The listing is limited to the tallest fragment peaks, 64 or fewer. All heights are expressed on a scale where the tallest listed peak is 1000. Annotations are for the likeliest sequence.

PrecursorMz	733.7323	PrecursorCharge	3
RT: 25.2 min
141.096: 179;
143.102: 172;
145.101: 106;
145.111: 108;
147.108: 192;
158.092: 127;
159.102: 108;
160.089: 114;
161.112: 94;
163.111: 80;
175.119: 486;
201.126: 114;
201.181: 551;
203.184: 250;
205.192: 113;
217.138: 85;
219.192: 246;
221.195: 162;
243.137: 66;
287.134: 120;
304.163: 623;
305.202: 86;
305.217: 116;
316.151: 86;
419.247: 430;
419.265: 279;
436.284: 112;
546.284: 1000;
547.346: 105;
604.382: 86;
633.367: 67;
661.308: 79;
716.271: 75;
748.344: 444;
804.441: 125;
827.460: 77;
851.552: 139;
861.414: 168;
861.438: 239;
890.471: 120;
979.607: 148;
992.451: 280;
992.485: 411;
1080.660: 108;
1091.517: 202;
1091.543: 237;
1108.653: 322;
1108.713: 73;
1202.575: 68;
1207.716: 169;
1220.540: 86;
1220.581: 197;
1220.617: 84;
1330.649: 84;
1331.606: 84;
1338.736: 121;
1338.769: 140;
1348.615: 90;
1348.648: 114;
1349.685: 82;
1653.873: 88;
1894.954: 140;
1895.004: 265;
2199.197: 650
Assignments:
y1	175.12
y2	304.16
y4	546.28
y5	661.31
y6	748.34
y7	861.44
y8	992.49
y9	1091.54
y10	1220.58
y11	1348.65
b2	851.55
b3	979.61
b4	1108.65
b5	1207.72
b6	1338.77
b9^2+	827.46
y1-NH3	158.09
y2-NH3	287.13
y10-H2O	1202.58
y11-H2O	1330.65
y11-NH3	1331.61
a4	1080.66
parent	2199.20
int ISD	316.15
Top hit: [+304.2054]-NK[+304.2054]QEVMISDLEER (99%)
Mass error: -3.4 ppm | Explained intensity: 51% | Bond coverage: 10 of 12 | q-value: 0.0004 | Protein match: Myosin-10 (Myh10, Q61879) | Species: Mus musculus | Observed mass: 2198.175 Da

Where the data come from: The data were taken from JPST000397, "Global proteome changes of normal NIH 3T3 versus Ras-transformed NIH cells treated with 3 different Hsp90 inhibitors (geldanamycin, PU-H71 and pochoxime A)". Organism(s): Mus musculus. Sample conditions: material: cultured fibroblast cells; time: 24 h treatment; medium: DMEM with 10% fetal bovine serum; mixed in run: normal NIH-3T3 and Ras-transformed NIH-3T3 cells treated with vehicle (DMSO), geldanamycin, PU-H71 or pochoxime A. The enzyme used for digestion was trypsin. The mass spectrometer was TripleTOF 5600.